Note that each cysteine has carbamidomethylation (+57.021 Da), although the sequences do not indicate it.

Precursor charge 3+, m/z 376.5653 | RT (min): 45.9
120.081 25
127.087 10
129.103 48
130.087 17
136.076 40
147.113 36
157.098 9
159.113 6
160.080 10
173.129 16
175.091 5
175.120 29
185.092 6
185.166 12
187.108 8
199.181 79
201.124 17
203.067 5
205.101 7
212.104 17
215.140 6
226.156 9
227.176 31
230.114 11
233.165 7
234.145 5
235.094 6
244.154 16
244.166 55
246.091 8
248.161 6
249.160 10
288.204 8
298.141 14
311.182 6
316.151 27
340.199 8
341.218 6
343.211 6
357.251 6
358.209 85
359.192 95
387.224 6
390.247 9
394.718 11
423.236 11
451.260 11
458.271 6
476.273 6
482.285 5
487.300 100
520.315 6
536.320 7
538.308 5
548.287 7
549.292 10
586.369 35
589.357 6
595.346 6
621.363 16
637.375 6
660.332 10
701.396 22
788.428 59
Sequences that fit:
  IIISDVPSRK, 99%
PTMs: none
Elemental formula: C50H90N14O15
Calculated monoisotopic mass: 1126.6710 Da
Error: +2.7 ppm
Share of listed intensity explained: 44%
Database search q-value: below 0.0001
Measured neutral mass: 1126.674 Da
Annotated peaks: 129.103 y1-H2O; 130.087 y1-NH3; 147.113 y1; 199.181 a2; 227.176 b2; 244.154 y4²⁺; 298.141 internal-ISD-H2O; 316.151 internal-ISD; 390.247 y3; 394.718 y7²⁺; 451.260 y8²⁺; 482.285 b9-H2O²⁺; 487.300 y4; 586.369 y5; 701.396 y6; 788.428 y7

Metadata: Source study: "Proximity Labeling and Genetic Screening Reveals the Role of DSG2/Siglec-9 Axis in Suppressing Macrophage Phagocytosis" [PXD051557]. Biological source: Homo sapiens. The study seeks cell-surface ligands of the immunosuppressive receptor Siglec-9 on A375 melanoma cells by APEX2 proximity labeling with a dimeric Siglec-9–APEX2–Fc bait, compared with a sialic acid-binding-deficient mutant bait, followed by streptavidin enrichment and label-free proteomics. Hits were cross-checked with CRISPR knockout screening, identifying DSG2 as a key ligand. Sample details: strain: A375 melanoma cell line; material: cells; extract: streptavidin enrichment of biotinylated proteins. The digesting enzyme was trypsin. MS2 spectra: HCD, acquired on Q Exactive.